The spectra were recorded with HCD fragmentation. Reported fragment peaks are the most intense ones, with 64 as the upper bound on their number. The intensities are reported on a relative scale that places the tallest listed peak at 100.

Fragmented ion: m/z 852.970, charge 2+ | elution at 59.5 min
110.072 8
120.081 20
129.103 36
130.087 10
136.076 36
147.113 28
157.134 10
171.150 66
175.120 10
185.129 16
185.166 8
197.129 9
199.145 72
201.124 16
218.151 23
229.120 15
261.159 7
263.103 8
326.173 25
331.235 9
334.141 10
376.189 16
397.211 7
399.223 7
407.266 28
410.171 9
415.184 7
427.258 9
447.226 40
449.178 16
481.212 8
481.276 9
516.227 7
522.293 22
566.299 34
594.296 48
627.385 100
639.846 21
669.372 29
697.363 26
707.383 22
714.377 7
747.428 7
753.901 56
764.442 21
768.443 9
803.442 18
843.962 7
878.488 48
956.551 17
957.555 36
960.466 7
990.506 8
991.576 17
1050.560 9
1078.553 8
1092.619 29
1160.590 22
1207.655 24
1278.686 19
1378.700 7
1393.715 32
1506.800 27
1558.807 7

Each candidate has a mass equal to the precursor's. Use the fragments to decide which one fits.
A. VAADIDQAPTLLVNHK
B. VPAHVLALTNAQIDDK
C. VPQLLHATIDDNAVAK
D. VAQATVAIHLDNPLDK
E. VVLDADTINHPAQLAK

E. Ion matches (b and y): 3 for A, 4 for B, 5 for C, 3 for D and 21 for E.

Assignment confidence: 99%
Assignments: y(1) = 147.113 | y(2) = 218.151 | y(3) = 331.235 | y(6) = 627.385 | y(7) = 764.442 | y(8) = 878.488 | y(9) = 991.576 | y(10) = 1092.619 | y(11) = 1207.655 | y(12) = 1278.686 | y(12)^2 = 639.846 | y(13) = 1393.715 | y(13)^2 = 697.363 | y(14) = 1506.800 | y(14)^2 = 753.901 | y(15)^2 = 803.442 | b(2) = 199.145 | b(4) = 427.258 | b(7) = 714.377 | b(10) = 1078.553 | b(15) = 1558.807 | y(1)-H2O = 129.103 | y(1)-NH3 = 130.087 | y(2)-NH3 = 201.124 | y(7)-NH3 = 747.428 | a(2) = 171.150 | a(10) = 1050.560 | precursor-H2O^2 = 843.962 | int LA-CO = 157.134 | int LA = 185.129 | int LD = 229.120 | int VLDA = 399.223 | int LDAD = 415.184 | int PAQLA = 481.276 | imm H = 110.072